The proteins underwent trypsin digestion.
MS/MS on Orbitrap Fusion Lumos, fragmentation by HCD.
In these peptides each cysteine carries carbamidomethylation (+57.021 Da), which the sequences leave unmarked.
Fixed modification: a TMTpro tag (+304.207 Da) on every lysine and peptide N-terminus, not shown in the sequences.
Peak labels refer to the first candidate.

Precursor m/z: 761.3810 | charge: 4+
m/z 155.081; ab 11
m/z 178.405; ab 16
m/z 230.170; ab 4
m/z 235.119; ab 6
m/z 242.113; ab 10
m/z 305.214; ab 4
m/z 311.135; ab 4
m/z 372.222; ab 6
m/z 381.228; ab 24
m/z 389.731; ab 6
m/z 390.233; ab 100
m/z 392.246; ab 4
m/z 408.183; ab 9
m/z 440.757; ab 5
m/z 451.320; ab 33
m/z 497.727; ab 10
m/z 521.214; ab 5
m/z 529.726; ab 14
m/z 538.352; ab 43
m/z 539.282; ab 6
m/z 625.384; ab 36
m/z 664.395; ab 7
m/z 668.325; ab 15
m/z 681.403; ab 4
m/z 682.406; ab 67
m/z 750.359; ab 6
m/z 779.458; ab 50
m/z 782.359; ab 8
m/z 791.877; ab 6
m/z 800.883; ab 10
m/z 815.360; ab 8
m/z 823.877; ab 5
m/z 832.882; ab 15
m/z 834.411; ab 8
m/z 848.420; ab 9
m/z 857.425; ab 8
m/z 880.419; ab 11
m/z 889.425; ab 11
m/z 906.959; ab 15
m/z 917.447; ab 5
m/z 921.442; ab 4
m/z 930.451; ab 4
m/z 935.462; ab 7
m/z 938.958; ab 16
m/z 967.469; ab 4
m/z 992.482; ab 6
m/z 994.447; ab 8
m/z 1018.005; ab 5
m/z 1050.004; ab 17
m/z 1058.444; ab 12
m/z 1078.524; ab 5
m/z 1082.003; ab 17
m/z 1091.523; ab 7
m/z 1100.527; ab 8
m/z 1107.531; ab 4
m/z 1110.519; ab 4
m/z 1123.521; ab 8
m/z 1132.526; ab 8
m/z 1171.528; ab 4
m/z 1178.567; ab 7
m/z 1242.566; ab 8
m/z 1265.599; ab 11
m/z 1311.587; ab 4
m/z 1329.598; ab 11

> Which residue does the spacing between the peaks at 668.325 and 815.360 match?
The residue matching the gap of 147.035 is methionine (M) with oxidation, residue mass 147.035.

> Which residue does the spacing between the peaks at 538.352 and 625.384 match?
The spacing comes out at 87.032. That corresponds to serine (S), residue mass 87.032.

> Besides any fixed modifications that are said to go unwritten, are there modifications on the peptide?
Yes, it bears oxidation on M2 and oxidation on M4.

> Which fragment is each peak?
451.320 = y1, 538.352 = y2, 625.384 = y3, 682.406 = y4, 779.458 = y5, 390.233 = y5^2, 440.757 = y6^2, 392.246 = b1, 539.282 = b2, 668.325 = b3, 815.360 = b4, 1058.444 = b6, 1171.528 = b7, 1242.566 = b8, 1329.598 = b9, 782.359 = b11^2, 832.882 = b12^2, 889.425 = b13^2, 938.958 = b14^2, 967.469 = b15^2, 1082.003 = b18^2, 1132.526 = b19^2, 664.395 = y4-H2O, 381.228 = y5-H2O^2, 994.447 = b6-CH4SO, 1107.531 = b7-CH4SO, 1178.567 = b8-CH4SO, 1265.599 = b9-CH4SO, 1311.587 = b9-H2O, 823.877 = b12-H2O^2, 880.419 = b13-H2O^2, 930.451 = b14-NH3^2, 1123.521 = b19-H2O^2, 155.081 = int PG, 235.119 = int PH, 242.113 = int PGS, 305.214 = whole tag

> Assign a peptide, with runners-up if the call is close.
SM[Oxidation]EM[Oxidation]QDLASPHTLVGGGDTPGSSK
Conf.: 99%

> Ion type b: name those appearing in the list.
b1, b2, b3, b4, b6, b7, b8, b9, b11, b12, b13, b14, b15, b18 and b19.

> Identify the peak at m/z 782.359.
The signal at m/z 782.359 corresponds to b11^2, namely the first 11 residues (SMEMQDLASPH), charge 2+.